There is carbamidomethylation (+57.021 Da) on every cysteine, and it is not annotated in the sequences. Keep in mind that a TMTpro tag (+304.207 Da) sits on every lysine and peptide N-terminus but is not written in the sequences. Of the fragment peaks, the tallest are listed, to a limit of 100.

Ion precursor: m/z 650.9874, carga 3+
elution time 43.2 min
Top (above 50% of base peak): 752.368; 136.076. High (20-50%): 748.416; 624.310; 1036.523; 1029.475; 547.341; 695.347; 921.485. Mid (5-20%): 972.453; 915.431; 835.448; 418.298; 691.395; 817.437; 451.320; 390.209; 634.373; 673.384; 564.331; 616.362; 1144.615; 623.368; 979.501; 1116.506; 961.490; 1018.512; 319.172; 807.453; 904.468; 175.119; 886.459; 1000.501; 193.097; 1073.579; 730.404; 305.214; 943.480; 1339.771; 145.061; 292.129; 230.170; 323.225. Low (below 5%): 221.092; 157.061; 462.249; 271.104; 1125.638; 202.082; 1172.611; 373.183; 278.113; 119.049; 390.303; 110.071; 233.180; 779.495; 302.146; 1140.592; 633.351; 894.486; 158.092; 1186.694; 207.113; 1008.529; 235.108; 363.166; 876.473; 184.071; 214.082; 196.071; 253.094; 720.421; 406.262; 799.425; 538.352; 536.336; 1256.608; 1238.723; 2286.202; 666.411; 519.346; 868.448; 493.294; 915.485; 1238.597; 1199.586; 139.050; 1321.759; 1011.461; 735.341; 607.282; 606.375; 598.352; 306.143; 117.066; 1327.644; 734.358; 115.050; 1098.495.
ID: LESGGSSGGYGAYAAGSR
Certainty: 99%
Modified residues: only the fixed ones | Bonds covered: 15 of 17 | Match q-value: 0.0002 | Order not shown by the fragments: Y13-A14, G16-S17
Assignments:
m/z 115.05: int. GG
m/z 117.07: int. SG-CO
m/z 136.08: imm(Y)
m/z 145.06: int. SG
m/z 158.09: y1-NH3
m/z 175.12: y1
m/z 184.07: int. SGG-H2O
m/z 193.10: int. GY-CO
m/z 202.08: int. SGG
m/z 207.11: int. AY-CO
m/z 221.09: int. GY
m/z 235.11: int. AY
m/z 278.11: int. GGY
m/z 292.13: int. YGA
m/z 302.15: y3-NH3
m/z 305.21: tag ion
m/z 306.14: int. AYA
m/z 319.17: y3
m/z 363.17: int. GAYA
m/z 373.18: y4-NH3
m/z 390.21: y4
m/z 390.30: a1
m/z 418.30: b1
m/z 519.35: a2
m/z 547.34: b2
m/z 606.38: a3
m/z 607.28: y6-NH3
m/z 616.36: b3-H2O
m/z 624.31: y6
m/z 634.37: b3
m/z 673.38: b4-H2O
m/z 691.40: b4
m/z 695.35: y7
m/z 720.42: a5
m/z 730.40: b5-H2O
m/z 734.36: y8-H2O
m/z 735.34: y8-NH3
m/z 748.42: b5
m/z 752.37: y8
m/z 807.45: a6
m/z 817.44: b6-H2O
m/z 835.45: b6
m/z 904.47: b7-H2O
m/z 915.43: y9
m/z 961.49: b8-H2O
m/z 972.45: y10
m/z 979.50: b8
m/z 1008.53: a9
m/z 1011.46: y11-H2O
m/z 1018.51: b9-H2O
m/z 1029.48: y11
m/z 1036.52: b9
m/z 1098.50: y12-H2O
m/z 1116.51: y12
m/z 1199.59: b10
m/z 1238.60: b11-H2O
m/z 1256.61: b11
m/z 1327.64: b12

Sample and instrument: This sample is of Rattus norvegicus origin. The proteins underwent trypsin digestion. Mass spectrometer: Q Exactive HF.